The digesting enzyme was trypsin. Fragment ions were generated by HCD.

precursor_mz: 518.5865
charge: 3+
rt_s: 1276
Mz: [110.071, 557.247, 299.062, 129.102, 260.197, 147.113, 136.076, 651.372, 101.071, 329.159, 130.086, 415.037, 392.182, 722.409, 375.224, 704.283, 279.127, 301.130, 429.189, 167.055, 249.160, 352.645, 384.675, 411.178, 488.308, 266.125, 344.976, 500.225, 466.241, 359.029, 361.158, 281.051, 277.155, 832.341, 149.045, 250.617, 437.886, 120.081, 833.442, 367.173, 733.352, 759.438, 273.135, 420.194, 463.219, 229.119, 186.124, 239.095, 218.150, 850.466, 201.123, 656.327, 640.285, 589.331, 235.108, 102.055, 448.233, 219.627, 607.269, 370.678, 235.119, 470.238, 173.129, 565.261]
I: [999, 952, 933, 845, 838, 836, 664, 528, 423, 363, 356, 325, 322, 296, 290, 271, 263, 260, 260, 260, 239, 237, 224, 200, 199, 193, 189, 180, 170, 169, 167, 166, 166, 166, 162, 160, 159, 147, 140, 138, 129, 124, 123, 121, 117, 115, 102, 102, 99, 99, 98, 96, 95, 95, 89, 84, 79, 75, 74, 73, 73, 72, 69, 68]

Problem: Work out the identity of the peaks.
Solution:
- y1 +K, 147.11
- y2 +I, 260.20
- y3 +D, 375.22
- y4 +I, 488.31
- y5 +Y, 651.37
- y6 +A, 722.41
- y7 +Q, 850.47
- b2 +HY, 301.13
- b3 +Q, 429.19
- b4 +A, 500.23
- b4²⁺, 250.62
- b5 +G, 557.25
- b5²⁺, 279.13
- b6 +M[+15.9949], 704.28
- b6²⁺, 352.65
- b7 +Q, 832.34
- y1-H2O, 129.10
- y1-NH3, 130.09
- y7-NH3, 833.44
- b3-H2O, 411.18
- b6-CH4SO, 640.29
- a2, 273.14
- int(ID-CO), 201.12
- int(ID), 229.12
- int(AY), 235.11
- int(YI-CO), 249.16
- int(YI), 277.16
- int(YID), 392.18
- int(AYID), 463.22
- imm(Q), 101.07
- imm(H), 110.07
- imm(Y), 136.08

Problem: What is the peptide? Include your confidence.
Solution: HYQAGM[+15.9949]QAYIDIK [99%]

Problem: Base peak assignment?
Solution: The ion observed at m/z 110.071 is imm(H). It represents the immonium ion of histidine.

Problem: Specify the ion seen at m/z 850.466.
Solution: At m/z 850.466: y7, corresponding to the last 7 residues (QAYIDIK), charge 1+.

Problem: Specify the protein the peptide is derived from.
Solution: Coagulation factor V (F5, O88783), residues 314 to 326.

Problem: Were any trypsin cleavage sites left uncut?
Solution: No.